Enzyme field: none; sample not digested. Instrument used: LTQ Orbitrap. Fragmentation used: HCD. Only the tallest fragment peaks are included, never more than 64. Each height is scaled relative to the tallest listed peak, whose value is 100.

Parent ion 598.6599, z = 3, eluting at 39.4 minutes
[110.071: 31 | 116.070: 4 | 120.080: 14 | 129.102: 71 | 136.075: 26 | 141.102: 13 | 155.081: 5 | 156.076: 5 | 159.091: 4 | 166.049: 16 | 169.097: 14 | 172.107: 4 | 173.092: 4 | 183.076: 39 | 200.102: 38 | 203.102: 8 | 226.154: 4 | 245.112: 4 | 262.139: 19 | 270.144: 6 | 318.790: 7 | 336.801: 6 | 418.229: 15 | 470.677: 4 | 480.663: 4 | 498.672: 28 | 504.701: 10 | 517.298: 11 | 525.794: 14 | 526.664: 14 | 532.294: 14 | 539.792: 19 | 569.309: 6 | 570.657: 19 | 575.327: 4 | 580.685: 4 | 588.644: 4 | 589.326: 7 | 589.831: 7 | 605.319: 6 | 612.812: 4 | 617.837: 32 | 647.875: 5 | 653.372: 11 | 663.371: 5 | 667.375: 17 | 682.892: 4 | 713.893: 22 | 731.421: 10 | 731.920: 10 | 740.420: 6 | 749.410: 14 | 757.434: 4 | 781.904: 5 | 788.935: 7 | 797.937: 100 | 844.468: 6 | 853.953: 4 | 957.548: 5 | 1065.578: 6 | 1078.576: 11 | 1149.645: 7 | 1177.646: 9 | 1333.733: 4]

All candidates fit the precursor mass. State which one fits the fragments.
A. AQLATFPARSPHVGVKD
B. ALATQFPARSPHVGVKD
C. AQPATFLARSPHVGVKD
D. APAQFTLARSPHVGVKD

The answer is C.

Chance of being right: 0.99
Peak annotations: 797.94 y15++; 183.08 b2-NH3; 200.10 b2; 110.07 Imm-H; 713.89 y13++; 262.14 y2; 418.23 y4; 169.10 int. PA; 749.41 y14++; 120.08 Imm-F; 532.29 y15+++; 141.10 int. PA-CO; 517.30 y5; 589.83 y11++; 788.94 y15-H2O++; 1065.58 y10; 270.14 int. PAT; 663.37 y12++; 155.08 int. AT-H2O; 172.11 a2; 173.09 int. AT; 245.11 y2-NH3